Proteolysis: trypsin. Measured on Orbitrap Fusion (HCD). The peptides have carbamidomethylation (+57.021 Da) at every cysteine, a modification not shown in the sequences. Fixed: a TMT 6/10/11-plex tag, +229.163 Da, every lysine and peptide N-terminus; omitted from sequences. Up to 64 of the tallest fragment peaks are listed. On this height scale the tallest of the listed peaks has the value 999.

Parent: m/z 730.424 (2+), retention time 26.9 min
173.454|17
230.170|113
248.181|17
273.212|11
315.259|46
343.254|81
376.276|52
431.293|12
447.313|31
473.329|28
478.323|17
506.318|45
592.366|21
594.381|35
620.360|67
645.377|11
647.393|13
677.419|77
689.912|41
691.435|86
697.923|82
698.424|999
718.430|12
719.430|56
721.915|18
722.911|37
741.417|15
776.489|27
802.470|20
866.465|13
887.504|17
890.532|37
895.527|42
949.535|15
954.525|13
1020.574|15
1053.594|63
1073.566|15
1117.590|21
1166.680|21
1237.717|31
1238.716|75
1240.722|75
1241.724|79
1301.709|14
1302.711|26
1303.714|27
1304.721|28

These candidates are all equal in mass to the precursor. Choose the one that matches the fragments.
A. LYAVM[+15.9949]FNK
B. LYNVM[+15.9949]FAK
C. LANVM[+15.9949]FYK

B

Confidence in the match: secure
Peaks accounted for: p-64^2 (698.424) | tag ion (230.170) | a4 (691.435) | b1 (343.254) | y4-64 (677.419) | b3 (620.360) | y7-64 (1053.594) | b4 (719.430) | y1 (376.276) | a1 (315.259) | b2 (506.318) | y6-64 (890.532) | y3 (594.381) | y2 (447.313) | y5-64 (776.489) | y7 (1117.590) | a3 (592.366) | b5-64 (802.470) | p-17^2 (721.915) | a2 (478.323) | b7-64 (1020.574) | b6-64 (949.535) | y4 (741.417) | b5 (866.465) | y6 (954.525)